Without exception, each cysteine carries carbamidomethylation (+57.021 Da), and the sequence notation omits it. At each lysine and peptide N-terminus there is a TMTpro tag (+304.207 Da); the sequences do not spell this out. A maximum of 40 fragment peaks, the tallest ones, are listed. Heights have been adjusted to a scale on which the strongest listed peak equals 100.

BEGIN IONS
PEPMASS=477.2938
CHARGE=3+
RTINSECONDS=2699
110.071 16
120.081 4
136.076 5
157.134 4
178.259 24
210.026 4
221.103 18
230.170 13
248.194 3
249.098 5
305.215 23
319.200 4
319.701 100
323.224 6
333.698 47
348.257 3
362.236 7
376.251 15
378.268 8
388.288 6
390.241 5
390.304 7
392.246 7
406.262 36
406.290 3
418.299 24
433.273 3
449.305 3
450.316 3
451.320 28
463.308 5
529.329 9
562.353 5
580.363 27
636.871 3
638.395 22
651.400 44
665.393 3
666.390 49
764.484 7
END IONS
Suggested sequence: LE[-18.0106]HLAEK (90%)
Mass error: +0.7 ppm
Intensity explained: 55%
Bond coverage: 6 of 6
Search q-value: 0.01
Source protein: Alpha-actinin-2 (Actn2, Q9JI91)
Observed mass: 1428.860 Da
Marked peaks:
* 451.320 = y1
* 580.363 = y2
* 651.400 = y3
* 764.484 = y4
* 418.299 = b1
* 529.329 = b2
* 666.390 = b3
* 333.698 = b3²⁺
* 390.241 = b4²⁺
* 562.353 = y2-H2O
* 390.304 = a1
* 638.395 = a3
* 221.103 = internal E[-18.0106]H-CO
* 249.098 = internal E[-18.0106]H
* 110.071 = immonium H
* 305.215 = intact tag

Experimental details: Source organism: Mus musculus. Sample details: material: heart. Digestion was done with trypsin. Measured on Orbitrap Fusion Lumos (HCD).